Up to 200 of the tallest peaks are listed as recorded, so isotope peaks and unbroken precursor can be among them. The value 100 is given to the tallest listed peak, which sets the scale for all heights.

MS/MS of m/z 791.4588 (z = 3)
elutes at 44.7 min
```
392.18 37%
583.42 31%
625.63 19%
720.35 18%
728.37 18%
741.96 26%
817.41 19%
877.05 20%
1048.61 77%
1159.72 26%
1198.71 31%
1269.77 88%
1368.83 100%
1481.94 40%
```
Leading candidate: YLDLDTGIIVANEKLMPLLLK
Assignment confidence: 0.90
Monoisotopic mass: 2371.3437 Da
Explained intensity: 77%
Precursor neutral mass: 2371.355 Da
Residues the ladder does not order: Y1-L2, L4-D5, T6-I8, N12-M16, P17-K21
Peak identities: b3 at 392.18, y5 at 583.42, y16^2+ at 877.05, y19^2+ at 1048.61, y10 at 1198.71, y11 at 1269.77, y12 at 1368.83, y13 at 1481.94

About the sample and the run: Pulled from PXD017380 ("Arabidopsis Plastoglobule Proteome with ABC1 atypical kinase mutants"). Material from Arabidopsis thaliana was analysed. Conditions of this sample: strain: Col-0; time: 2.5 weeks growth; medium: soil, 16 hour photoperiod. The proteins underwent trypsin digestion. Spectra from Q Exactive.